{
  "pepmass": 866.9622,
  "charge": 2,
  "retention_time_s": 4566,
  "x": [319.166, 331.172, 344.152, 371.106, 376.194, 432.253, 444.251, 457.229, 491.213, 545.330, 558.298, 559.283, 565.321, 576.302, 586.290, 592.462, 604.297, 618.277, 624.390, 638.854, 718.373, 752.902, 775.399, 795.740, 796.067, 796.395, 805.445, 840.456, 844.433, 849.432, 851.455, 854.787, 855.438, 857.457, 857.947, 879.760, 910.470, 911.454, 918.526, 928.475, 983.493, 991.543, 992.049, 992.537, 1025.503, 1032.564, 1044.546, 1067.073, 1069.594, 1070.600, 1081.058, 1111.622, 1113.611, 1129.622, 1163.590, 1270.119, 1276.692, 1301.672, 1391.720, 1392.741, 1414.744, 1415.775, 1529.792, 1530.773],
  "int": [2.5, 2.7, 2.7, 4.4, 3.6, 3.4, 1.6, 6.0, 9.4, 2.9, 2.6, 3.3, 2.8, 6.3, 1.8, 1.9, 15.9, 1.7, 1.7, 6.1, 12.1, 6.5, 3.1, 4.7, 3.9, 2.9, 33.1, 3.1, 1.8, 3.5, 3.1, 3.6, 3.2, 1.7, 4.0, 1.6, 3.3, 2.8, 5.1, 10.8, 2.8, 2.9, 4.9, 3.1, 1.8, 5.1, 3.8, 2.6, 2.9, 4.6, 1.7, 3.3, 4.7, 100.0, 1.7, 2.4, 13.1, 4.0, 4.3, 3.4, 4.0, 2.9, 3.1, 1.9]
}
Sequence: LDLDFPNLPYLLDGK
How sure: almost certain
Modified residues: none
Calculated mass: 1731.9083 Da
Intensity explained: 68%
From protein: Glutathione S-transferase Mu 3 (GSTM3, P21266)
Location: 57-71
Stretches of unproven order: L1-D2, P9-Y10, G14-K15
Annotation: 319.17 = y3 | 432.25 = y4 | 457.23 = b4 | 491.21 = DLDF internal | 545.33 = y5 | 565.32 = y10(2+) | 576.30 = a5 | 586.29 = b5-H2O | 604.30 = b5 | 638.85 = y11(2+) | 752.90 = y13(2+) | 805.45 = y7 | 857.95 = precursor-H2O(2+) | 910.47 = b8-H2O | 911.45 = b8-NH3 | 918.53 = y8 | 928.48 = b8 | 1032.56 = y9 | 1111.62 = y10-H2O | 1129.62 = y10 | 1276.69 = y11 | 1301.67 = b11 | 1391.72 = y12 | 1414.74 = b12 | 1529.79 = b13

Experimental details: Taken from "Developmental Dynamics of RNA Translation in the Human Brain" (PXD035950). Sample organism: Homo sapiens. Recorded for this sample: material: cerebral cortex; time: adult. Protease for the digest: trypsin. The fragmentation method was CID, and the measurements were made on LTQ Orbitrap Velos.